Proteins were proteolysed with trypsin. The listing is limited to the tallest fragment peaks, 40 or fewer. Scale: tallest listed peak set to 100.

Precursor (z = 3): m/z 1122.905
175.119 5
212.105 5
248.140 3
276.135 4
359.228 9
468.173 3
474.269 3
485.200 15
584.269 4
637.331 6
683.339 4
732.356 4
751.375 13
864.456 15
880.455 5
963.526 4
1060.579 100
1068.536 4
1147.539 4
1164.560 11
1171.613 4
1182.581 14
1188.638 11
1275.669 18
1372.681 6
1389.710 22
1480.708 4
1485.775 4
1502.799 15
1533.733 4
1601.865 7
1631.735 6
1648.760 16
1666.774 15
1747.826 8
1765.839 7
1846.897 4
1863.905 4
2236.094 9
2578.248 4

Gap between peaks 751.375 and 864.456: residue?
The match is leucine or isoleucine (L/I): gap 113.081, residue mass 113.084.

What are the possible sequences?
{"QFTLKDFSTNPNSADVVLNSQPVLNYDALR": 0.99}

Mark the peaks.
m/z 175.119: y1
m/z 212.105: internal NP
m/z 248.140: a2
m/z 276.135: b2
m/z 474.269: y4
m/z 485.200: internal PNSAD
m/z 584.269: internal PNSADV
m/z 637.331: y5
m/z 751.375: y6
m/z 864.456: y7
m/z 880.455: b7
m/z 963.526: y8
m/z 1060.579: y9
m/z 1068.536: b9
m/z 1164.560: b10-18
m/z 1171.613: y10-17
m/z 1182.581: b10
m/z 1188.638: y10
m/z 1275.669: y11
m/z 1372.681: y12-17
m/z 1389.710: y12
m/z 1480.708: b13
m/z 1485.775: y13-17
m/z 1502.799: y13
m/z 1533.733: b14-18
m/z 1601.865: y14
m/z 1648.760: b15-18
m/z 1666.774: b15
m/z 1747.826: b16-18
m/z 1765.839: b16
m/z 1846.897: b17-18

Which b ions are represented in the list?
b2, b7, b9, b10, b13, b15 and b16.

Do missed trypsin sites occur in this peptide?
1 altogether: after K5.